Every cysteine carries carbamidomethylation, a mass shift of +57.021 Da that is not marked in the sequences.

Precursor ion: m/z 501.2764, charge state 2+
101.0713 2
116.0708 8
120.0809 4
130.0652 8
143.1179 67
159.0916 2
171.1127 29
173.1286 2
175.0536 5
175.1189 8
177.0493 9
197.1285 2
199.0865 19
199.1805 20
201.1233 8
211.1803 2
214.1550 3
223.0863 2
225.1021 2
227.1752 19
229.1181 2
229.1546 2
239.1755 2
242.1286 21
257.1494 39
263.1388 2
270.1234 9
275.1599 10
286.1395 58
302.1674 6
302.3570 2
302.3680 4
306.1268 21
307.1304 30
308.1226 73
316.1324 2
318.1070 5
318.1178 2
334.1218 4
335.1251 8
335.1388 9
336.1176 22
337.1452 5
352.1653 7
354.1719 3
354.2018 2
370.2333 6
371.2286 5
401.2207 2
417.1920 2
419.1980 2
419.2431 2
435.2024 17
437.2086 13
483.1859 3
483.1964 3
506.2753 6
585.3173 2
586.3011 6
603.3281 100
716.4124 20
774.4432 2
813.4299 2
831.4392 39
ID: GIDLPSMIR (near certain)
Molecular formula: C43H76N12O13S | Calculated monoisotopic mass: 1000.5376 Da | Precursor mass error: +0.7 ppm | Matched intensity: 44% | Backbone bonds with an ion: 6 of 8 | Protein's organism: Legionella pneumophila | Measured neutral mass: 1000.538 Da | Residues whose order the peaks leave open: G1-I2, M7-I8
Fragment ions:
- 175.1189: y1
- 419.2431: y3
- 506.2753: y4
- 603.3281: y5
- 302.1674: y5^2
- 716.4124: y6
- 831.4392: y7
- 171.1127: b2
- 286.1395: b3
- 585.3173: y5-H2O
- 586.3011: y5-NH3
- 813.4299: y7-H2O
- 143.1179: a2
- 201.1233: int(ID-CO)
- 229.1181: int(ID)
- 316.1324: int(PSM)

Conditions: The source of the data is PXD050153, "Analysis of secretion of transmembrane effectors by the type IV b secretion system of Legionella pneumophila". Species of origin: Legionella pneumophila. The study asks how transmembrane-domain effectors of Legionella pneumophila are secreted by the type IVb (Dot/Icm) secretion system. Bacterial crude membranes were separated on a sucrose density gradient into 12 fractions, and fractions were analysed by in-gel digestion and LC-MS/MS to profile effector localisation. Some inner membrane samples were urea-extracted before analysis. The proteins were cleaved with trypsin. Fragmentation by HCD; spectra measured on Q Exactive.